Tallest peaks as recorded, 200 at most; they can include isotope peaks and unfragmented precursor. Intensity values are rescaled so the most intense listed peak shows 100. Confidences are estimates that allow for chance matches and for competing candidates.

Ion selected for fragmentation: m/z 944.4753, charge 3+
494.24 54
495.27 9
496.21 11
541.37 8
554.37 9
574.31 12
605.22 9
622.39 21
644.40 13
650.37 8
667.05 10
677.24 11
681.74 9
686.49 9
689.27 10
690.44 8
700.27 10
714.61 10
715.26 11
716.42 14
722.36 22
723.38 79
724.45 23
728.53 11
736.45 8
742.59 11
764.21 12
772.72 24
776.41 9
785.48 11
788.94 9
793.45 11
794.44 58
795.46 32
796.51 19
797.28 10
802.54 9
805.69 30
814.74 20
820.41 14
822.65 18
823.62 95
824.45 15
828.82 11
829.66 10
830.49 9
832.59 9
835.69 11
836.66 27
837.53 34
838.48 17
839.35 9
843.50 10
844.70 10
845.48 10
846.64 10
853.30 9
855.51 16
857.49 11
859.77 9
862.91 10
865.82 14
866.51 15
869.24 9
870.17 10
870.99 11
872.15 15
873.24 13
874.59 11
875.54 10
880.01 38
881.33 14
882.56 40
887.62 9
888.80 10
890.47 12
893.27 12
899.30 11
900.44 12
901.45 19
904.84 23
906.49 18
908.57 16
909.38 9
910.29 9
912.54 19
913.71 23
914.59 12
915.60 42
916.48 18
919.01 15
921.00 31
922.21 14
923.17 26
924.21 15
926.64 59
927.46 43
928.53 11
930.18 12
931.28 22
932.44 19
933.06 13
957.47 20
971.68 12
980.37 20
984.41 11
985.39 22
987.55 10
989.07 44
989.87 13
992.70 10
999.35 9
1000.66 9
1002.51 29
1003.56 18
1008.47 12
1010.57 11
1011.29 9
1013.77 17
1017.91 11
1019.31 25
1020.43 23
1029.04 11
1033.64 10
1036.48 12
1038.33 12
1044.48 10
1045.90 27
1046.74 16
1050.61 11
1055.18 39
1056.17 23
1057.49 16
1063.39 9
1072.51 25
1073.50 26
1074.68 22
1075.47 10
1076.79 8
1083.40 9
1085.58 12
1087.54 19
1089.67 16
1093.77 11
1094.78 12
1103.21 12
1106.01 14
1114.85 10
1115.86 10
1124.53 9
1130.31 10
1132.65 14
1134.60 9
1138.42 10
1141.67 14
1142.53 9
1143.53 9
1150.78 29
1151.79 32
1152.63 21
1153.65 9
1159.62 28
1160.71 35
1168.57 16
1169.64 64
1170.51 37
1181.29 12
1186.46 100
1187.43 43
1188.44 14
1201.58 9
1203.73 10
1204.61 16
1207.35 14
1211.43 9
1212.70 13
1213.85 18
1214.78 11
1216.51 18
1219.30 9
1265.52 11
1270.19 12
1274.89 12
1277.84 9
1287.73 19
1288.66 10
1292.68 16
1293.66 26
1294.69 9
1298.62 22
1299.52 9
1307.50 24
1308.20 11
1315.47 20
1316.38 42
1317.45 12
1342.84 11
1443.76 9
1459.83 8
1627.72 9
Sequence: VTSLINNLFALTTQENDYATQSM(+15.99)LK
Confidence in the match: 99%
PTMs: oxidation on M23; Error: -0.6 ppm; Backbone bonds with an ion: 15 of 24; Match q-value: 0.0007; Measured neutral mass: 2830.404 Da
What each peak is:
y(4) 494.24
y(5) 622.39
y(6) 723.38
y(7) 794.44
y(8) 957.47
y(9) 1072.51
y(10) 1186.46
y(11) 1315.47
y(12)²⁺ 722.36
y(15)²⁺ 880.01
y(16)²⁺ 915.60
y(17)²⁺ 989.07
y(20)²⁺ 1159.62
y(23)²⁺ 1316.38
b(8) 855.51
b(9) 1002.51
b(10) 1073.50
b(12) 1287.73
b(19)²⁺ 1055.18
b(21)²⁺ 1169.64
b(21)-H2O²⁺ 1160.71
b(15)²⁺ or y(14)²⁺ 823.62
y(4) M+1 495.27
y(6) M+1 724.45
y(7) M+1 795.46
b(9) M+1 1003.56
b(10) M+1 1074.68
y(10) M+1 1187.43
b(12) M+1 1288.66

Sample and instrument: Protease used: trypsin. The peptide ions were fragmented by CID; the mass spectrometer was LTQ Orbitrap Velos. Expect fragment mass errors of up to 0.5 m/z.